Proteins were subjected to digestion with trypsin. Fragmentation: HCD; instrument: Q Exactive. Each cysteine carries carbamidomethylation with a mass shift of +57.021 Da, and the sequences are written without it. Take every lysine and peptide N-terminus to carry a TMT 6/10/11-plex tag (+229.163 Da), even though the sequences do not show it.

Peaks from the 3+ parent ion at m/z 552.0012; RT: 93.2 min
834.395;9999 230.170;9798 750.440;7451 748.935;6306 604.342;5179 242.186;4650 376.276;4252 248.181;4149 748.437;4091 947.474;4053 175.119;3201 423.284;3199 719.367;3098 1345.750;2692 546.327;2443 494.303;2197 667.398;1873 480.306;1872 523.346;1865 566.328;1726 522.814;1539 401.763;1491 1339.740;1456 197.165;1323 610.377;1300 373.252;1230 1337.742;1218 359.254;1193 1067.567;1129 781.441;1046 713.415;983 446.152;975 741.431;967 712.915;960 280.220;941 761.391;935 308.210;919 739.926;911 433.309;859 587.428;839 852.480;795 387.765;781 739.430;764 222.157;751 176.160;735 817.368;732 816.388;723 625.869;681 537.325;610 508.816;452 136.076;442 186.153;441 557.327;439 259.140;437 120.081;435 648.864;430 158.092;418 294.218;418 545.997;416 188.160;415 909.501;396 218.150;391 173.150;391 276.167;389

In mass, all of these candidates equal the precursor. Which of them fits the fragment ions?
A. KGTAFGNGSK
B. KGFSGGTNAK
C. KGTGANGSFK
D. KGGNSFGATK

Option C: KGTGANGSFK. Counting the matched b and y ions gives 6 for A, 5 for B, 15 for C and 4 for D.

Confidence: 99%
Labelled peaks: 120.081 F immonium | 230.170 cleaved tag | 294.218 b1++ | 373.252 b3++ | 376.276 y1 | 401.763 b4++ | 494.303 b6++ | 522.814 b7++ | 523.346 y2 | 545.997 parent-H2O+++ | 546.327 parent-NH3+++ | 557.327 b8-H2O++ | 566.328 b8++ | 587.428 b1 | 610.377 y3 | 667.398 y4 | 781.441 y5 | 852.480 y6 | 909.501 y7 | 1067.567 y9